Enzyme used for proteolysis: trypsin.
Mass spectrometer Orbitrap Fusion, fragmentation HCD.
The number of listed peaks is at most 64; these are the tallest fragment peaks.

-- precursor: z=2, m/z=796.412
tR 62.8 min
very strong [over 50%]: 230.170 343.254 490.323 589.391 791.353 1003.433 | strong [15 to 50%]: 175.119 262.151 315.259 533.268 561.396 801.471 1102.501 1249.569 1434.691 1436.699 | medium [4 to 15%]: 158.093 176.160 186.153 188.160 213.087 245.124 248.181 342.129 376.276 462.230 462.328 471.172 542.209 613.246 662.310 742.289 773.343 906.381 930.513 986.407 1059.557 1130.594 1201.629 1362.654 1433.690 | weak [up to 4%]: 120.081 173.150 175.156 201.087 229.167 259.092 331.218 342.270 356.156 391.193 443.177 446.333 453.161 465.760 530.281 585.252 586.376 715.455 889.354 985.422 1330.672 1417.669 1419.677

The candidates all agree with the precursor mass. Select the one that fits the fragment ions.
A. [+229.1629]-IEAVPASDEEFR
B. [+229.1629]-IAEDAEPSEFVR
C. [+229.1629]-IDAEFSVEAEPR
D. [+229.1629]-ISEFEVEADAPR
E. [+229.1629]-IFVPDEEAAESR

Option E. b and y ions matched: 3 for A, 3 for B, 3 for C, 3 for D and 20 for E.

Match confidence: 99%
Labelled peaks: 120.08 (immonium F) | 158.09 (y1-17) | 175.12 (y1) | 201.09 (int EA) | 213.09 (int PD) | 230.17 (cleaved tag) | 245.12 (y2-17) | 259.09 (int EE) | 262.15 (y2) | 315.26 (a1) | 342.13 (int PDE) | 343.25 (b1) | 391.19 (y3) | 462.23 (y4) | 462.33 (a2) | 471.17 (int PDEE) | 490.32 (b2) | 533.27 (y5) | 542.21 (int PDEEA) | 561.40 (a3) | 589.39 (b3) | 613.25 (int PDEEAA) | 662.31 (y6) | 773.34 (y7-18) | 791.35 (y7) | 801.47 (b5) | 889.35 (y8-17) | 906.38 (y8) | 930.51 (b6) | 985.42 (y9-18) | 986.41 (y9-17) | 1003.43 (y9) | 1059.56 (b7) | 1102.50 (y10) | 1130.59 (b8) | 1201.63 (b9) | 1249.57 (y11) | 1330.67 (b10)